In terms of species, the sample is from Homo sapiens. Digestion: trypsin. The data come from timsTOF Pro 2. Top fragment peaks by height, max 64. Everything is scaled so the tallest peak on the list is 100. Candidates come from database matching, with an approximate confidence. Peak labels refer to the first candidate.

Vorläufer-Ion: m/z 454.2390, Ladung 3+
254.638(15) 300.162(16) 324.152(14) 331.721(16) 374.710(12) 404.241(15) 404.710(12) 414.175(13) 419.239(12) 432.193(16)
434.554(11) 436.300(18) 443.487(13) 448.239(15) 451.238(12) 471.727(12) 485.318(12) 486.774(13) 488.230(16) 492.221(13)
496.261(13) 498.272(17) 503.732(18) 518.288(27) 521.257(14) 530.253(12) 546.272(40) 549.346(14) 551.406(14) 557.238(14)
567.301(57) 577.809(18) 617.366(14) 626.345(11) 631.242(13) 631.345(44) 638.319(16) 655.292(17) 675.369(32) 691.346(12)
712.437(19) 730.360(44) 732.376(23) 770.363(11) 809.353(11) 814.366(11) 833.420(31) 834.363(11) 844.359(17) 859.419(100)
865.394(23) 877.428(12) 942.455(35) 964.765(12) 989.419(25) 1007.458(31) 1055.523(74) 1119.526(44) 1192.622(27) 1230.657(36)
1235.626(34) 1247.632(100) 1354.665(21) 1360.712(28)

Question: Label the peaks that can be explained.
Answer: 448.239 parent-H2O^3+ | 503.732 y7^2+ | 631.345 b5 | 859.419 y6 | 942.455 y7-CH4SO | 989.419 y7-NH3 | 1119.526 y8 | 1247.632 y9 | 1360.712 parent

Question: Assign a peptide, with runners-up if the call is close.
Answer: LKIM[Oxidation]EYYEKK
Certainty: probable, 90%
Alternatives: none close

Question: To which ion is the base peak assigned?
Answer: The signal at m/z 1247.632 is annotated y9: the last 9 residues (KIMEYYEKK), charge 1+.